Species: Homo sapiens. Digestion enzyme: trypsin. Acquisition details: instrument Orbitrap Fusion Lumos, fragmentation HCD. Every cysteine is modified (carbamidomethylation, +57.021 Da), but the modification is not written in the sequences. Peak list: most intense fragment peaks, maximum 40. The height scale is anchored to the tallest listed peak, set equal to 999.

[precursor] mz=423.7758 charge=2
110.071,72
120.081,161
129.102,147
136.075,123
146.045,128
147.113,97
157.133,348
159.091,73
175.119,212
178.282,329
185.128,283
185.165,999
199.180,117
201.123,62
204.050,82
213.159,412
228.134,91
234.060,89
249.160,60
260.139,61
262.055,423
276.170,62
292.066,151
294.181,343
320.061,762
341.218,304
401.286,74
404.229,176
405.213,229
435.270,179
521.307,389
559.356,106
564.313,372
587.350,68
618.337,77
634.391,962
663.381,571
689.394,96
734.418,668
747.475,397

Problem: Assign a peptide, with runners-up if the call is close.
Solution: VLLVQFK
Conf.: very high, 99%

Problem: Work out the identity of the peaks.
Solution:
- a2, 185.165
- y5, 634.391
- b2, 213.159
- y6, 747.475
- y4, 521.307
- y2, 294.181
- int(LVQ), 341.218
- y3-17, 405.213
- y3-18, 404.229
- imm(F), 120.081
- y1-18, 129.102
- y1, 147.113
- y2-18, 276.170

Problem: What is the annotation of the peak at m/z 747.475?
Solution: m/z 747.475 is labelled y6, which refers to the last 6 residues (LLVQFK), charge 1+.

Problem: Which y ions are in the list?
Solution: y1, y2, y4, y5 and y6.

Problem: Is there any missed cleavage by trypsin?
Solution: Zero.